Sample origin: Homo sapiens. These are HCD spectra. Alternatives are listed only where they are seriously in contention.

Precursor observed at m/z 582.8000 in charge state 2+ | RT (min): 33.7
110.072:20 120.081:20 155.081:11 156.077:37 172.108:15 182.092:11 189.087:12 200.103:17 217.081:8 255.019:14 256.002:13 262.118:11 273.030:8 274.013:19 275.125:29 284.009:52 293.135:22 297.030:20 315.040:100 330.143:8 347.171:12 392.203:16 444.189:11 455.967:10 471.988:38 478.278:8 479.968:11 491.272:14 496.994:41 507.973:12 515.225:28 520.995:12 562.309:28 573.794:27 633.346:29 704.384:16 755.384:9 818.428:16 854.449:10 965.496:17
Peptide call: QAFNAAAVVHH
Confidence: near certain, 99%
Modified residues: none
Theoretical neutral mass: 1163.5836 Da
Precursor mass error: +1.6 ppm
Species: Homo sapiens
Measured neutral mass: 1163.585 Da
Order taken from the database: Q1-A2
Matched peaks:
H immonium 110.072
F immonium 120.081
y1 156.077
a2 172.108
b2-H2O 182.092
b2 200.103
internal FN 262.118
y2-H2O 275.125
y2 293.135
b3-NH3 330.143
b3 347.171
y3 392.203
b4-NH3 444.189
y4 491.272
b5-NH3 515.225
y5 562.309
p-H2O++ 573.794
y6 633.346
y7 704.384
b8-H2O 755.384
y8 818.428
b9-H2O 854.449
y9 965.496